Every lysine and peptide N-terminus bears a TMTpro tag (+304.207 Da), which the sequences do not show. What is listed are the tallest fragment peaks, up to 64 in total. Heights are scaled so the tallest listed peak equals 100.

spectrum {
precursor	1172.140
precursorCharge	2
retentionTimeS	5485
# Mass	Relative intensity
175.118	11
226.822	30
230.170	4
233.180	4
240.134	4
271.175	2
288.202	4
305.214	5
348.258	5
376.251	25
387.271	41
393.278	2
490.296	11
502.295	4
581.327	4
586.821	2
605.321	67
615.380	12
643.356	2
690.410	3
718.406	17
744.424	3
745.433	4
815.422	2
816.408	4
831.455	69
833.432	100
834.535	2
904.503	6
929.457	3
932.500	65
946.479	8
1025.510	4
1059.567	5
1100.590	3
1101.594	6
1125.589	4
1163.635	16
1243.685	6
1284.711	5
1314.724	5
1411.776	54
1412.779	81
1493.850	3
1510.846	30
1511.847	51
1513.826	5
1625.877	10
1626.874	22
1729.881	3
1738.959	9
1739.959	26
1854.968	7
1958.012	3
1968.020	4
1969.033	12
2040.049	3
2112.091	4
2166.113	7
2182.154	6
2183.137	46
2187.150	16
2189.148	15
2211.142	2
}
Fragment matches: y1 at 175.118, y2 at 288.202, y3 at 387.271, y4 at 502.295, y5 at 615.380, y6 at 744.424, y7 at 831.455, y8 at 946.479, y9 at 1059.567, y11 at 1243.685, y12 at 1314.724, y13 at 1411.776, y14 at 1510.846, y15 at 1625.877, y16 at 1738.959, y18 at 1968.020, b1 at 376.251, b2 at 490.296, b3 at 605.321, b4 at 718.406, b5 at 833.432, b6 at 932.500, b8 at 1100.590, b10 at 1284.711, y2-17 at 271.175, y8-17 at 929.457, b5-18 at 815.422, b5-17 at 816.408, a1 at 348.258, a4 at 690.410, a6 at 904.503, precursor-17(2+) at 1163.635, internal PAA at 240.134, internal PAALID at 581.327, whole tag at 305.214, y13+i at 1412.779, y14+i at 1511.847
Best match: ANDIDVPAALIDSEIDVLR (99%)
Modifications: only the fixed ones
Calculated mass: 2342.2654 Da
Share of listed intensity explained: 76%
Cleavages seen: 17 of 18
Stretches of unproven order: A9-L10

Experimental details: enzyme=trypsin. Instrument | Orbitrap Fusion Lumos.